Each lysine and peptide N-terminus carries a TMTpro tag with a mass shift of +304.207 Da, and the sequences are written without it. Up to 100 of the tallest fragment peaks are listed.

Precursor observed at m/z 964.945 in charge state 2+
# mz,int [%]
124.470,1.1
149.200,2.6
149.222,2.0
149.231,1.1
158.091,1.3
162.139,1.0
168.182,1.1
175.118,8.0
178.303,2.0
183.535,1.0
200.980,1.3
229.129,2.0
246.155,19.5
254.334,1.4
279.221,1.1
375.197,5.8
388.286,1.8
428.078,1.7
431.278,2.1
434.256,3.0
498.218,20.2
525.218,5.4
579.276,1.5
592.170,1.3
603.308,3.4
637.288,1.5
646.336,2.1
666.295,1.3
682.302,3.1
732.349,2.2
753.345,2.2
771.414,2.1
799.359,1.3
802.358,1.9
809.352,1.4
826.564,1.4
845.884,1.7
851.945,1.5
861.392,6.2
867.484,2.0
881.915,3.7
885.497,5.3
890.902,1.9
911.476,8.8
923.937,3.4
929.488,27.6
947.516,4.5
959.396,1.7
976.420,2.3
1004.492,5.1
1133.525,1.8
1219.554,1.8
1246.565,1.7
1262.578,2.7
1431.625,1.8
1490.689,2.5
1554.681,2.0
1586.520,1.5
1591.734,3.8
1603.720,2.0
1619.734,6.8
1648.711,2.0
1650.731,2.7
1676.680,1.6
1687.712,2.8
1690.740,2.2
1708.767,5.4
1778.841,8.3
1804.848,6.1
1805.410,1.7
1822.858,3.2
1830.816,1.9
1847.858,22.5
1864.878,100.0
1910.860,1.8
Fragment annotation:
175.118: y1
246.155: y2
375.197: y3
603.308: y5
732.349: y6
861.392: y7
976.420: y8
1219.554: y10
434.256: b1
1554.681: b10
158.091: y1-NH3
229.129: y2-NH3
959.396: y8-NH3
1431.625: y12-CH4SO
646.336: b3-CH4SO
1004.492: b6-CH4SO
1262.578: b8-CH4SO
1490.689: b10-CH4SO
1619.734: b11-CH4SO
Rank 1: EM(ox)ESRDEEVEEAR
Match probability: 99%
Competing matches: nothing close
Calculated mass: 1927.8754 Da
Share of listed intensity explained: 21%
From protein: Unconventional myosin-XVIIIa (Myo18a, Q9JMH9)
Location: 1585-1597
Taxon: Mus musculus
Neutral mass: 1927.875 Da
Order not fixed by the main ion series: M2-E3, S4-R5, V9-E10

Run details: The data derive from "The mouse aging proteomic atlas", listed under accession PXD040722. Sample: Mus musculus. Tissue pulverised in liquid nitrogen; whole-tissue lysate in Laemmli buffer or low-soluble fraction after SDS/water washes; S-Trap trypsin digestion, TMT16plex labelling, high-pH RP fractionation; nano-LC C18 on Orbitrap Fusion Lumos, positive DDA. The protein sample was treated with trypsin for digestion. Acquisition instrument: Orbitrap Fusion Lumos.